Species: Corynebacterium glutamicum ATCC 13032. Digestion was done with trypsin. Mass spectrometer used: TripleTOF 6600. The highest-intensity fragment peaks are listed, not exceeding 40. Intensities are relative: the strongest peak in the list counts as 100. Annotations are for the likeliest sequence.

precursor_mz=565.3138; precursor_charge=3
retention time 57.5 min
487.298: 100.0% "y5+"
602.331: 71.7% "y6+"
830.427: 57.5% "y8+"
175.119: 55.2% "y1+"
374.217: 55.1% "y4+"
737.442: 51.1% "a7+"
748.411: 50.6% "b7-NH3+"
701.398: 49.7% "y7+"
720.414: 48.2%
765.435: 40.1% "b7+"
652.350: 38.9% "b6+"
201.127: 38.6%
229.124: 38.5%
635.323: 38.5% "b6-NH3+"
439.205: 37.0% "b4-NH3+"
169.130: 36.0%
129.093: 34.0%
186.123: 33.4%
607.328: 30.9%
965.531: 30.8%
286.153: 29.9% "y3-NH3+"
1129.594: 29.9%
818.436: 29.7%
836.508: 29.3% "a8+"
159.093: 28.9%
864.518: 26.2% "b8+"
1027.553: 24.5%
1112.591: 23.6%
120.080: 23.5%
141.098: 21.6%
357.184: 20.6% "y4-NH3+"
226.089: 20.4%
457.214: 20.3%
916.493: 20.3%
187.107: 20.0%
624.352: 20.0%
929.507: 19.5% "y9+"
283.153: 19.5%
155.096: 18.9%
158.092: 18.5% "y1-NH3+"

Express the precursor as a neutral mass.
M = (m/z − 1.00728) × 3 = 1692.920 Da.

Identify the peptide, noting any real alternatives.
QNGRPVLVEVDLAGAR
Est. probability: 0.99
Alternatives: none close

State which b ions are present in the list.
b6, b7 and b8.

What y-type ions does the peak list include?
y1, y4, y5, y6, y7, y8 and y9.